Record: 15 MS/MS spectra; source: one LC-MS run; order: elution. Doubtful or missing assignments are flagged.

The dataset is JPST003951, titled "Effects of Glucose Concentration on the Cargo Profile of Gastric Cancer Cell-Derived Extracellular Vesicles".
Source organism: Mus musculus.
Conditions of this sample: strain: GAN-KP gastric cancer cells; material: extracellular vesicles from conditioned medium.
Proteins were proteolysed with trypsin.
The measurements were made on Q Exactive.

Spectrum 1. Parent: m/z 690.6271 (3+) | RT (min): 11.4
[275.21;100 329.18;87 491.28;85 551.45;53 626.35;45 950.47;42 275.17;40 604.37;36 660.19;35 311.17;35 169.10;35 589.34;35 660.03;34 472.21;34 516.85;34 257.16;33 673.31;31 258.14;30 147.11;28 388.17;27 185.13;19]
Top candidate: APSADM(ox)EGSEEDC(cam)ALTDKK (0.90)
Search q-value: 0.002 | Organism: Mus musculus
Peak annotations:
147.11 → y1
169.10 → b2
275.21 → y2
491.28 → y4
604.37 → y5
950.47 → y8

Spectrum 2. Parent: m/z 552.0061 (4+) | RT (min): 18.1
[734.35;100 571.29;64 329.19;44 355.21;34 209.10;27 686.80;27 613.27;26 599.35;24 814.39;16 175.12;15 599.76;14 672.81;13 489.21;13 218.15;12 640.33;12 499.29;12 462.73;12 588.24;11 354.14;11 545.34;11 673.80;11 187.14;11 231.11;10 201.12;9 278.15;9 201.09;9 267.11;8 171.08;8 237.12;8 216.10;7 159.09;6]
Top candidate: KGDC(cam)DKTYGAEFVYSEHAK (0.90)
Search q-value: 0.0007 | Organism: Mus musculus
Peak annotations:
201.09 → internal AE
201.12 → y2-NH3
209.10 → internal HA
218.15 → y2
267.11 → internal EH
354.14 → internal SEH
355.21 → y3
571.29 → y5
613.27 → b11^2+
686.80 → b12^2+
734.35 → y6

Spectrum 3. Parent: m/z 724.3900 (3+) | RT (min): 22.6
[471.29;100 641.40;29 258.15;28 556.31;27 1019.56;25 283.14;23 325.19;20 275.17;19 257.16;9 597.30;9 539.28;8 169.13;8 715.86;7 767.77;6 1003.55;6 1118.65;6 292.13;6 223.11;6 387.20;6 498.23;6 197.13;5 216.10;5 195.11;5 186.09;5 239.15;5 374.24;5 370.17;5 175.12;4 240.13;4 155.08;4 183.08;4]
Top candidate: VKEAQPGQSQVSYQGLPVQK (0.90)
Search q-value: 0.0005 | Organism: Mus musculus
Peak annotations:
155.08 → internal PG
169.13 → internal PV-CO
186.09 → internal GQ
197.13 → internal PV
216.10 → internal QS
257.16 → y2-H2O
258.15 → y2-NH3
275.17 → y2
283.14 → internal QPG
292.13 → internal YQ
325.19 → internal PVQ
370.17 → internal PGQS
374.24 → y3
471.29 → y4
498.23 → internal PGQSQ
539.28 → b5-NH3
556.31 → b5
597.30 → internal PGQSQV
641.40 → y6
1019.56 → y9

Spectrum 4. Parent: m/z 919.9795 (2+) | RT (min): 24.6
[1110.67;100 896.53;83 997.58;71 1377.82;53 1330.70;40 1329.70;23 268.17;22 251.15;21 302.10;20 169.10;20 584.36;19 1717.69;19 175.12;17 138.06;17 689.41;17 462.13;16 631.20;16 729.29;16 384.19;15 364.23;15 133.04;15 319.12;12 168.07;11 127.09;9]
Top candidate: DGEC(cam)PAVITPSKPLAQR (0.90)
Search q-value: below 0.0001 | Organism: Mus musculus
Peak annotations:
133.04 → immonium C(cam)
169.10 → internal PA
175.12 → y1
268.17 → internal PAV
302.10 → b3
462.13 → b4
584.36 → y5
689.41 → y13^2+
729.29 → b7
896.53 → y8
997.58 → y9
1110.67 → y10
1377.82 → y13

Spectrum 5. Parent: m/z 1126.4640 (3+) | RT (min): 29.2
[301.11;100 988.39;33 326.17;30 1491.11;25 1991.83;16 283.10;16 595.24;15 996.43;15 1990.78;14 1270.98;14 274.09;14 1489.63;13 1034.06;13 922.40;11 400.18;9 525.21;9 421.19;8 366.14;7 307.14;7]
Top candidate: DGQVPEVLGC(cam)GC(cam)DPHGSISSQC(cam)DAAGQC(cam)QC(cam)K (0.60)
Peak annotations:
283.10 → b3-H2O
301.11 → b3
307.14 → y2
326.17 → internal VPE
400.18 → b4
595.24 → y4
922.40 → y8
1489.63 → y27^2+
1990.78 → y18

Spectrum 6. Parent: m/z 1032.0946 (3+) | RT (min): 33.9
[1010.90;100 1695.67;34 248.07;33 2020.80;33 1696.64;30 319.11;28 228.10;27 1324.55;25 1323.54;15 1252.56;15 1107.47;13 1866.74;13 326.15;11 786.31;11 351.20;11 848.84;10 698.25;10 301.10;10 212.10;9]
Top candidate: SC(cam)AC(cam)NPLGTIPGGNPC(cam)DSETGYC(cam)YC(cam)KR (0.90)
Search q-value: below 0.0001 | Organism: Mus musculus
Peak annotations:
212.10 → internal NP
248.07 → b2
301.10 → b3-H2O
319.11 → b3
326.15 → internal PGGN
1010.90 → y17^2+
1107.47 → y8
1323.54 → y10
1695.67 → y13
1866.74 → y15
2020.80 → y17

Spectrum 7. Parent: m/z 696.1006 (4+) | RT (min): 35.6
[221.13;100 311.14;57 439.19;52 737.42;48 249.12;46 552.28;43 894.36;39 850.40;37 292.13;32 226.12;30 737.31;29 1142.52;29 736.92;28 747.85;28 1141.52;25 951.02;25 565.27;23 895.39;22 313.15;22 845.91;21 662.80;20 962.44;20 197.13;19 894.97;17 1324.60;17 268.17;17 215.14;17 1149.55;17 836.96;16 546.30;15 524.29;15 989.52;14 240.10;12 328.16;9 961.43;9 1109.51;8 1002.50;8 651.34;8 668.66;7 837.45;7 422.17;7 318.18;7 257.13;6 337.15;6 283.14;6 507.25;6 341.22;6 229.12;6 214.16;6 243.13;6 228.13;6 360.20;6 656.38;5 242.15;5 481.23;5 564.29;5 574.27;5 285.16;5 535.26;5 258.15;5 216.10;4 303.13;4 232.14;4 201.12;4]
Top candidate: (pyro)-QAQQIVQPQSPVAVSQSKPGC(cam)FDNGK (0.90)
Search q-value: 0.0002 | Organism: Mus musculus
Peak annotations:
258.15 → internal AVS
268.17 → internal PVA
283.14 → a3
303.13 → internal SQS
311.14 → b3
313.15 → internal PQS
318.18 → y3
328.16 → internal AQQ
341.22 → internal QIV
422.17 → b4-NH3
439.19 → b4
524.29 → a5
535.26 → b5-NH3
552.28 → b5
564.29 → y16^3+
651.34 → b6
662.80 → y12^2+
747.85 → y14^2+
845.91 → y16^2+
1109.51 → y10
1324.60 → y12

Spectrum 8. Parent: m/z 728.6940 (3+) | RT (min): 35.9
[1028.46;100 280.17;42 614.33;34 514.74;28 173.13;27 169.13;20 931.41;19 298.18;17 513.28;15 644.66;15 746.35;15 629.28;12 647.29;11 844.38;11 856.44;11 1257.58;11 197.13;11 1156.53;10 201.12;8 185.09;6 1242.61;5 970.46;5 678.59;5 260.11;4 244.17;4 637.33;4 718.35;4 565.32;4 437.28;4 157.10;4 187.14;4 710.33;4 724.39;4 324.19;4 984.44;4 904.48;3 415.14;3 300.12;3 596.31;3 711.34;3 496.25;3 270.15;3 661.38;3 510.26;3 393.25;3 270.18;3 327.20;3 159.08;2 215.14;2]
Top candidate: VC(cam)TTAGGVPVTLPSDDTPSGPR (0.90)
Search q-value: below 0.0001 | Organism: Mus musculus
Peak annotations:
157.10 → internal GV
169.13 → internal VP-CO
173.13 → internal VT-CO
185.09 → internal PS
187.14 → internal TL-CO
197.13 → internal VP
201.12 → internal VT
215.14 → internal TL
260.11 → b2
280.17 → internal PVT-H2O
298.18 → internal PVT
300.12 → internal PSD
415.14 → internal PSDD
496.25 → y5-NH3
513.28 → y5
514.74 → y10^2+
614.33 → y6
629.28 → b7-H2O
647.29 → b7
711.34 → y7-H2O
718.35 → a8
746.35 → b8
844.38 → y8
931.41 → y9
1028.46 → y10
1242.61 → y12

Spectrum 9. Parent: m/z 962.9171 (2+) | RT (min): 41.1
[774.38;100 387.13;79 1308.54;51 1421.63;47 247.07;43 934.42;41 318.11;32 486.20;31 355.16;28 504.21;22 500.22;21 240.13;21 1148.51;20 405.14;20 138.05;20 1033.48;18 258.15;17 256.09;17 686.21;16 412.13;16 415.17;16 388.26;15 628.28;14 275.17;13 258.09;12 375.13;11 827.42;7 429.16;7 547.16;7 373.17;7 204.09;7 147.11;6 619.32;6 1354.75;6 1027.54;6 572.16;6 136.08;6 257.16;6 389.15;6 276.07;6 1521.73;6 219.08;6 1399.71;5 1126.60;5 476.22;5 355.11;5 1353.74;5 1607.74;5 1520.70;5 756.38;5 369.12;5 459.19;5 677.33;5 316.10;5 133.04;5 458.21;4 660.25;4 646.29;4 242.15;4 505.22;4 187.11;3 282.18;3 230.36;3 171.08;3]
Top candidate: MDASVIC(cam)DVC(cam)PC(cam)ELQK (0.99)
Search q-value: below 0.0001 | Organism: Mus musculus
Peak annotations:
133.04 → immonium C(cam)
147.11 → y1
187.11 → internal SV
219.08 → a2
242.15 → internal LQ
247.07 → b2
257.16 → y2-H2O
258.09 → internal C(cam)P
258.15 → y2-NH3
275.17 → y2
276.07 → internal C(cam)D
318.11 → b3
373.17 → internal DASV
375.13 → internal C(cam)DV
387.13 → b4-H2O
388.26 → y3
389.15 → internal IC(cam)D
405.14 → b4
476.22 → a5
486.20 → b5-H2O
500.22 → internal PC(cam)EL
504.21 → b5
547.16 → internal C(cam)PC(cam)E
628.28 → internal PC(cam)ELQ
677.33 → y5
756.38 → y6-H2O
774.38 → y6
934.42 → y7
1033.48 → y8
1148.51 → y9
1308.54 → y10
1421.63 → y11
1520.70 → y12
1607.74 → y13

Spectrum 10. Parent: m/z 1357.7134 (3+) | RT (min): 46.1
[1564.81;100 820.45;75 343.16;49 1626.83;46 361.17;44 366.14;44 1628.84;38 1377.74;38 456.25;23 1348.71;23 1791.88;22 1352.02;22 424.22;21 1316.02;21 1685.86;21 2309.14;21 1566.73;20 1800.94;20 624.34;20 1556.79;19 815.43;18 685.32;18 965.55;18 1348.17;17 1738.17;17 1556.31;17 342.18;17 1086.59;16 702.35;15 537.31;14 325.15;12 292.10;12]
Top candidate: STATINNIKPGADYTITLYAVTGRGDSPASSKPVSINYK (0.60)
Peak annotations:
342.18 → internal INN
343.16 → b4-H2O
361.17 → b4
424.22 → y3
456.25 → b5-H2O
537.31 → y4
624.34 → y5
685.32 → b7-NH3
702.35 → b7
815.43 → b8
820.45 → y7
1352.02 → precursor-NH3^3+
1377.74 → y13
1556.31 → y30-NH3^2+
1564.81 → y30^2+
1628.84 → y31^2+

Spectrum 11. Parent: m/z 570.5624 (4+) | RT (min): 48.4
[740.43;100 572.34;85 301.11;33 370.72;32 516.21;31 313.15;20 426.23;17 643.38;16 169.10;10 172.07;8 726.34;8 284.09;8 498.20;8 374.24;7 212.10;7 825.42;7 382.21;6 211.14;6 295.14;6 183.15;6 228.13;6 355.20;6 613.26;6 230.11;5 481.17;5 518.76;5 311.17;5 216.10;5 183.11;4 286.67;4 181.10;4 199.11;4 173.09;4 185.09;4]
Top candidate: NGESQPLVQTAVTTIPAPTNLK (0.90)
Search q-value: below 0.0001
Peak annotations:
169.10 → internal PA
172.07 → b2
173.09 → internal TA
181.10 → internal PT-H2O
183.15 → internal PL-CO
199.11 → internal PT
211.14 → internal PL
212.10 → internal QT-H2O
216.10 → internal SQ
228.13 → internal VQ
230.11 → internal QT
284.09 → b3-NH3
286.67 → y5^2+
295.14 → internal SQP-H2O
301.11 → b3
313.15 → internal SQP
370.72 → y7^2+
374.24 → y3
426.23 → internal SQPL
498.20 → b5-H2O
516.21 → b5
572.34 → y5
613.26 → b6
643.38 → y6
726.34 → b7
740.43 → y7
825.42 → b8

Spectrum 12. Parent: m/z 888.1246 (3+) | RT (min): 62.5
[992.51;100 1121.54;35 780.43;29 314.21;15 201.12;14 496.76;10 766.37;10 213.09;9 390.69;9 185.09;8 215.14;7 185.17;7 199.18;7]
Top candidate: SLLVSGDATVAEIDGLEPDTEYIVR (0.60)
Peak annotations:
185.09 → internal PD-CO
201.12 → b2
213.09 → internal PD
314.21 → b3
496.76 → y8^2+
780.43 → y6
992.51 → y8
1121.54 → y9

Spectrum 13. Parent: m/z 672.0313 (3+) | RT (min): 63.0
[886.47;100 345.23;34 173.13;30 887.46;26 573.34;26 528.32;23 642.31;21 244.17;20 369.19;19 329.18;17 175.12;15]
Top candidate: ETTISQLLIEPTDLDIGR (0.60)
Peak annotations:
175.12 → y1
345.23 → y3
573.34 → y5
642.31 → b6-H2O
886.47 → b8

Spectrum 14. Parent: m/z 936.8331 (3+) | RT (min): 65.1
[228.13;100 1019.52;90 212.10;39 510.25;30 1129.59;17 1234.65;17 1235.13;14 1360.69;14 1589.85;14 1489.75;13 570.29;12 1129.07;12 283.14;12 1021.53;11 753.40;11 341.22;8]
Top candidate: LNIPNPGQTSVVVEDLLPNHSYVFR (0.90)
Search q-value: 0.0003 | Organism: Mus musculus
Peak annotations:
212.10 → internal PN
228.13 → b2
283.14 → internal PGQ
341.22 → b3
510.25 → y8^2+
570.29 → internal PGQTSV
1019.52 → y8
1129.07 → y20^2+
1234.65 → y22^2+
1235.13 → b23-H2O^2+
1360.69 → y11
1489.75 → y12

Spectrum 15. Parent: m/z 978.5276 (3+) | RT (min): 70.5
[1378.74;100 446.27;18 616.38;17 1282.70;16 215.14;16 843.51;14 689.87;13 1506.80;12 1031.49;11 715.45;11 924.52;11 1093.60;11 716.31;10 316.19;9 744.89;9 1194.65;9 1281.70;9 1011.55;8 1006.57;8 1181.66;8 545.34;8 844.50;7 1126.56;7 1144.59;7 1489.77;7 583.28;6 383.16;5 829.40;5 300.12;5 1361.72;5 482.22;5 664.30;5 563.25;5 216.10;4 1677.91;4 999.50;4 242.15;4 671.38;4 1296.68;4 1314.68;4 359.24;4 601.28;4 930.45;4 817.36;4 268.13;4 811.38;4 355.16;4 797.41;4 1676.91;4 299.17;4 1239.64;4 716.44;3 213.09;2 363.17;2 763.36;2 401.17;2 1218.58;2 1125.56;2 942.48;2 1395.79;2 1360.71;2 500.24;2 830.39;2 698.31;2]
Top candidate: TLTPDSTVTDILGLQPSTSYQVAVSALR (0.99)
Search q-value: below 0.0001 | Organism: Mus musculus
Peak annotations:
213.09 → internal PD
215.14 → b2
242.15 → internal LQ
299.17 → internal GLQ
300.12 → internal PDS
316.19 → b3
359.24 → y3
401.17 → internal TPDS
446.27 → y4
500.24 → internal PDSTV
545.34 → y5
601.28 → internal PDSTVT
616.38 → y6
664.30 → internal PSTSYQ
689.87 → y13^2+
715.45 → y7
744.89 → y14-H2O^2+
797.41 → b8-H2O
843.51 → y8
1006.57 → y9
1031.49 → b10
1093.60 → y10
1126.56 → b11-H2O
1144.59 → b11
1194.65 → y11
1239.64 → b12-H2O
1281.70 → y12
1296.68 → b13-H2O
1314.68 → b13
1361.72 → y13-NH3
1378.74 → y13
1489.77 → y14-NH3
1506.80 → y14
1676.91 → y16
1677.91 → y16 M+1